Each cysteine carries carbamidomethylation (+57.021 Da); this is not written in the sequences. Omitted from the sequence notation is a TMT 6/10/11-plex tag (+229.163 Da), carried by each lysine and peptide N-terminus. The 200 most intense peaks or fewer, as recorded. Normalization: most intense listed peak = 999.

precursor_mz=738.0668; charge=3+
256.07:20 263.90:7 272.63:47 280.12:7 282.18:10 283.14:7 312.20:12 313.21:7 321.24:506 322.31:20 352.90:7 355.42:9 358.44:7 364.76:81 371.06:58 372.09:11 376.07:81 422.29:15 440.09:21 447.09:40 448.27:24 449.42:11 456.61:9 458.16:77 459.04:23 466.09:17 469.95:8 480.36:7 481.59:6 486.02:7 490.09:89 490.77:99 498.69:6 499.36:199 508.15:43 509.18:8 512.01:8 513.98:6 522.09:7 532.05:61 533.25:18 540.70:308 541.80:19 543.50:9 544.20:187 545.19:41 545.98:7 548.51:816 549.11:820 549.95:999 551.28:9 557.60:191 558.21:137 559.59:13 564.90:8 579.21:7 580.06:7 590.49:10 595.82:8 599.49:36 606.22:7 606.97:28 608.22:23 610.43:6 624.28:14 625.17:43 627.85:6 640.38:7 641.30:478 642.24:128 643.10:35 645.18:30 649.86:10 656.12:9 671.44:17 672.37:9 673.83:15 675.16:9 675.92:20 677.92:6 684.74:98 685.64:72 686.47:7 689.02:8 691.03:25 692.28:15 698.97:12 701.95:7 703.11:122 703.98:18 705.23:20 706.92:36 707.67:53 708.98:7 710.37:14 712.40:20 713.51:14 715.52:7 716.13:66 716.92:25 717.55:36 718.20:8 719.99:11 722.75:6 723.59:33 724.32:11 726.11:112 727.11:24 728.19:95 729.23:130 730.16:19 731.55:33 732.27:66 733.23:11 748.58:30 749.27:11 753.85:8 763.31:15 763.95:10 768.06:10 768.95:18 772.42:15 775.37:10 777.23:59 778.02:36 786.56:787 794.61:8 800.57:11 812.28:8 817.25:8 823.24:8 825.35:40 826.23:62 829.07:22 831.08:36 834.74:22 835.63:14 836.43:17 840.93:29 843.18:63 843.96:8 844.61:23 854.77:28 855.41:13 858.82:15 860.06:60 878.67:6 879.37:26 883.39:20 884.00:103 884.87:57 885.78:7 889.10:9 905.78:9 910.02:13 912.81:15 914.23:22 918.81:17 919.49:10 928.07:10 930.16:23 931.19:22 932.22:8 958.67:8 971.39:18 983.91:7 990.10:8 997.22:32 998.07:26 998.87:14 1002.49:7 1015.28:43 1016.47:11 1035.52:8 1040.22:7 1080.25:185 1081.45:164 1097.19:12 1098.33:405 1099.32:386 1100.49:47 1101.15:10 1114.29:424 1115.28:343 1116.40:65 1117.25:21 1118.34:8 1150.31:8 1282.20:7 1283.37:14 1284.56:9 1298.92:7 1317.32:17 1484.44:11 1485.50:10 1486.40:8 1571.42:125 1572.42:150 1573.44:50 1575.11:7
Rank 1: SSQPSPTTVPASDSPPAK
Conf.: secure
Other contenders: none found
Formula: C90[13C]8H160N22[15N]2O33; Error: -0.1 ppm; Intensity explained: 55%; Bond coverage: 12 of 17; From protein: MAP7 domain-containing protein 1 (Map7d1, A2AJI0); Position in protein: 114-131; Taxon: Mus musculus; Residues the ladder does not order: S1-Q3, P4-S5, P6-T7, P10-A11
Interpreted peaks: y4(2+) 321.24, y5(2+) 364.76, y1 376.07, y2 447.09, b3 532.05, b3 iso1 533.25, y9-18(2+) 540.70, y3 544.20, y3 iso1 545.19, b9-18(2+) 548.51, y9(2+) 549.95, b9(2+) 557.60, y4 641.30, y4 iso1 642.24, b5 716.13, y5 728.19, b14(2+) 786.56, b15(2+) 834.74, y15(2+) 840.93, y6 843.18, b7 914.23, y7 930.16, b8-18 997.22, b8-18 iso1 998.07, b8 1015.28, b8 iso1 1016.47, y9 1098.33, b9 1114.29, b9 iso1 1115.28, b14 1571.42, b14 iso1 1572.42

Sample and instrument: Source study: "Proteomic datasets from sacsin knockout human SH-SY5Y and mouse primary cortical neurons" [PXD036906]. The sample analysed here came from Mus musculus. Proteins were proteolysed with trypsin. How were the ions fragmented? By CID. The fragment scans are low resolution (about ±0.5 m/z).